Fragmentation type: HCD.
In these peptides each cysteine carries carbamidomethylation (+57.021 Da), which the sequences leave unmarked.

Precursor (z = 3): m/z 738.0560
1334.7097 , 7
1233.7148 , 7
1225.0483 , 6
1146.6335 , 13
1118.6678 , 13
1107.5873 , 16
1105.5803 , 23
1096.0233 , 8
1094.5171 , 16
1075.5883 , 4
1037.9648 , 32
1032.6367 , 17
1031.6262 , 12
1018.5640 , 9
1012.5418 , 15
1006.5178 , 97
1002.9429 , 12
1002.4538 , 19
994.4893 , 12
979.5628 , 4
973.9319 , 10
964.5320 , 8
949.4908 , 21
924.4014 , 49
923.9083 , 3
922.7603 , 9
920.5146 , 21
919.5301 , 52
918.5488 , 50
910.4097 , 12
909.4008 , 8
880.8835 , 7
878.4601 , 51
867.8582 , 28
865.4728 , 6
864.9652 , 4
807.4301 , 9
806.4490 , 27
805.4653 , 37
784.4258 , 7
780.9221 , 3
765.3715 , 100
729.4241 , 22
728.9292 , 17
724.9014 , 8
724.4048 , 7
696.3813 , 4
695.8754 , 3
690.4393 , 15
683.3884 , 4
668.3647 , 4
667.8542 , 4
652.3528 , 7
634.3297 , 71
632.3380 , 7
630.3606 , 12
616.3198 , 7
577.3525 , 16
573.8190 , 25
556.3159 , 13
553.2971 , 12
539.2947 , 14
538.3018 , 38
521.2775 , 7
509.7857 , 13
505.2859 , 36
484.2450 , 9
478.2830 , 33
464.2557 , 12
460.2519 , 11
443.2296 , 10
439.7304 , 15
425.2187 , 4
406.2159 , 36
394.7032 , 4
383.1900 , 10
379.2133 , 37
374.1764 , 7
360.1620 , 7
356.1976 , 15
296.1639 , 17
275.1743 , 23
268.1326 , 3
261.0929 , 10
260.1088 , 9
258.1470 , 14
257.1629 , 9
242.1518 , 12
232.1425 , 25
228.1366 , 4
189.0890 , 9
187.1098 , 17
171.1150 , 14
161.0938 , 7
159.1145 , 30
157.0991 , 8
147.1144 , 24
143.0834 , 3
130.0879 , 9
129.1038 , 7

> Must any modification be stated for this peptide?
The answer is no.

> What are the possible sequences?
#1 STPPTPAPTSGIVGALMEVMQK (firm, 99%)

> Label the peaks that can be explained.
147.1144 [y1 +K] | 275.1743 [y2 +Q] | 406.2159 [y3 +M] | 505.2859 [y4 +V] | 634.3297 [y5 +E] | 765.3715 [y6 +M] | 878.4601 [y7 +L] | 439.7304 [y7^2] | 949.4908 [y8 +A] | 1006.5178 [y9 +G] | 1105.5803 [y10 +V] | 553.2971 [y10^2] | 780.9221 [y15^2] | 864.9652 [y17^2 +PA] | 1012.5418 [y20^2 +PPT] | 189.0890 [b2 +ST] | 484.2450 [b5 +PPT] | 994.4893 [b11] | 1107.5873 [b12 +I] | 1334.7097 [b15 +VGA] | 129.1038 [y1-H2O] | 130.0879 [y1-NH3] | 257.1629 [y2-H2O] | 616.3198 [y5-H2O] | 807.4301 [y16-H2O^2] | 268.1326 [b3-H2O] | 161.0938 [a2] | 258.1470 [a3] | 228.1366 [VGA internal] | 242.1518 [GAL internal] | 296.1639 [TPP internal] | 360.1620 [MEV internal] | 374.1764 [LME internal] | 464.2557 [PPTPA internal] | 865.4728 [y17^2 13C]

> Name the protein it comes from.
Actin nucleation-promoting factor WASL (WASL, O00401), residues 456 to 477.